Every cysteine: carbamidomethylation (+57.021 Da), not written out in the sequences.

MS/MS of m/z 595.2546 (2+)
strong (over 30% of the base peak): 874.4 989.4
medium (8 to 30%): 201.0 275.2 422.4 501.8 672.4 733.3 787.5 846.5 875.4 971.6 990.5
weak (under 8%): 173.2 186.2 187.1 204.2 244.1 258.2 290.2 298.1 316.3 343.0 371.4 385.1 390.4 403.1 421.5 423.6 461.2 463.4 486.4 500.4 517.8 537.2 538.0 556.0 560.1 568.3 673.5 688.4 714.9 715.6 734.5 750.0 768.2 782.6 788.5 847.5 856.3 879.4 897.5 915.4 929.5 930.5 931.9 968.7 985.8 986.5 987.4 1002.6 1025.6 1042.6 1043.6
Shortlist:
* AEDSDSYFAGK [99%]
PTMs: none | Molecular formula: C51H72N12O21 | Error: +1.0 ppm | Bonds covered: 7 of 10 | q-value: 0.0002 | Observed mass: 1188.495 Da | Order not shown by the fragments: A1-E2, S6-Y7, G10-K11
Identified fragments:
204.2,y2
275.2,y3
422.4,y4
672.4,y6
787.5,y7
874.4,y8
989.4,y9
201.0,b2
403.1,b4
768.2,b7
915.4,b8
986.5,b9
186.2,y2-H2O
187.1,y2-NH3
258.2,y3-NH3
568.3,y5-NH3
298.1,b3-H2O
385.1,b4-H2O
173.2,a2
673.5,y6 isotope
788.5,y7 isotope
875.4,y8 isotope
987.4,b9 isotope
990.5,y9 isotope

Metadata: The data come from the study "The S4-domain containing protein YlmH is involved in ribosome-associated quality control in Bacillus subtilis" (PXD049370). Source species: Bacillus subtilis subsp. subtilis str. 168. The study looks for new ribosome rescue factors in Bacillus subtilis and identifies YlmH as a ribosome-associated quality control factor. Proteomics of anti-FLAG pull-downs (YlmH-FLAG, other tagged proteins and an untagged control) confirmed that YlmH co-purifies with 50S ribosomal subunit proteins. Recorded for this sample: strain: 168; material: cells; medium: LB; extract: anti-FLAG affinity pull-down, in-gel tryptic digest. Protein digestion was performed with trypsin. MS/MS acquired on Q Exactive Plus. Fragment m/z values are accurate only to about 0.5.